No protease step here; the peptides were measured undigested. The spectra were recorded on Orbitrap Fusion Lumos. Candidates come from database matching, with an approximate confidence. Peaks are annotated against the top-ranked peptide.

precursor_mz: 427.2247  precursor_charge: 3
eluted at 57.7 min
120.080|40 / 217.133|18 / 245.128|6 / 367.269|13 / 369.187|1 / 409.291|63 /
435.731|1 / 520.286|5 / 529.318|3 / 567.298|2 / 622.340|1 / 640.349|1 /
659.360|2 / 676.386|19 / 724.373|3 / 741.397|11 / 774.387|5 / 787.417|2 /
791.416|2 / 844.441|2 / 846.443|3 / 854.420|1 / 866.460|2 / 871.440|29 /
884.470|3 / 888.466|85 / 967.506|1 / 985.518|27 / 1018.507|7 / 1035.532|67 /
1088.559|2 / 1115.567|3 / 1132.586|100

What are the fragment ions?
120.08 (Imm-F), 217.13 (a2), 245.13 (b2), 369.19 (internal PDR), 435.73 (y7-H2O(2+)), 520.29 (y4), 622.34 (internal PDRPR), 659.36 (y5-NH3), 676.39 (y5), 774.39 (y6-NH3), 791.42 (y6), 871.44 (y7-NH3), 888.47 (y7), 1018.51 (y8-NH3), 1035.53 (y8), 1115.57 (y9-NH3), 1132.59 (y9)

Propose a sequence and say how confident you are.
FPFPDRPRTF (confidence 99%)

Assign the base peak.
The peak at m/z 1132.586 belongs to y9, i.e. the last 9 residues (PFPDRPRTF), charge 1+.

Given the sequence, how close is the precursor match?
Referenced to the computed m/z of 427.2243, the error is +1.0 ppm.